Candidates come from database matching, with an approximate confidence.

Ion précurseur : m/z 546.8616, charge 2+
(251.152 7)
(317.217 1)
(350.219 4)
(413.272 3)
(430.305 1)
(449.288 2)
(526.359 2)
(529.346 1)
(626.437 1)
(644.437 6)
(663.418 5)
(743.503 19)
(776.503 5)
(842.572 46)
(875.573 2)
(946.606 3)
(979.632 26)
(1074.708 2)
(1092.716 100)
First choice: LHVVK(hib)IVAK
Chance of being right: 90%
PTMs: hydroxyisobutyrylation on K5; Molecular formula: C52H93N13O12; Precursor error: +1.8 ppm; Matched intensity: 98%; Bond coverage: 8 of 8; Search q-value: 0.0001; Source protein: Chloride intracellular channel protein 5 (Clic5, Q8BXK9); Position in protein: 192-200; Taxon: Mus musculus
Peak annotations:
b2 251.152
y3 317.217
b3 350.219
y4-NH3 413.272
y4 430.305
b4 449.288
VVK(hib)I internal 526.359
y5 644.437
b5 663.418
y6 743.503
b6 776.503
y7 842.572
b7 875.573
b8 946.606
y8 979.632
parent 1092.716

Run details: Sample source (organism): Mus musculus. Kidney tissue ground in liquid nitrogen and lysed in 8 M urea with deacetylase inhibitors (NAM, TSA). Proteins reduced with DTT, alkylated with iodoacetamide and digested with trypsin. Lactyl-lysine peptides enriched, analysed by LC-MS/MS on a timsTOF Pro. Sample conditions: material: kidney. The proteins had been digested by trypsin. The instrument used was timsTOF Pro. Charge deconvolution was applied to those fragments whose charge was readable.